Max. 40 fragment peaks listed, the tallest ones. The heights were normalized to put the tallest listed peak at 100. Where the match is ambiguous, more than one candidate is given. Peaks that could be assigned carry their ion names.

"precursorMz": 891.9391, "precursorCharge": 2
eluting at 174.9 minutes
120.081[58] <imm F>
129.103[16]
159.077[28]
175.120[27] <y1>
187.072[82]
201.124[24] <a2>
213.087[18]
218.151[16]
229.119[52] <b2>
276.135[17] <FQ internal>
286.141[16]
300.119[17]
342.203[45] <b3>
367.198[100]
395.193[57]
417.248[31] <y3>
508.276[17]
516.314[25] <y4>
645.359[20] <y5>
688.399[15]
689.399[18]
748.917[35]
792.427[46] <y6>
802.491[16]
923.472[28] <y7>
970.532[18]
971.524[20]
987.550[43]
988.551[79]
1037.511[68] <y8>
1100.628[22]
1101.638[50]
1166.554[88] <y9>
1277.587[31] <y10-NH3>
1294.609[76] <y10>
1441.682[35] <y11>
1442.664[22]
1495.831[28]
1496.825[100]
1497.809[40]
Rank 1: LDLFQENMFEVLER (confident)
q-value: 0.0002
Protein: Protein polybromo-1 (PBRM1, Q90941)
Taxon: Gallus gallus
Precursor neutral mass: 1781.864 Da
Order taken from the database: L1-D2, L12-E13

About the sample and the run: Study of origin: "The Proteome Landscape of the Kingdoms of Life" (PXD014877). Experimental condition: organism: Gallus gallus; fraction: high-pH fraction 7. The digesting enzyme was trypsin. Acquired on Q Exactive with HCD.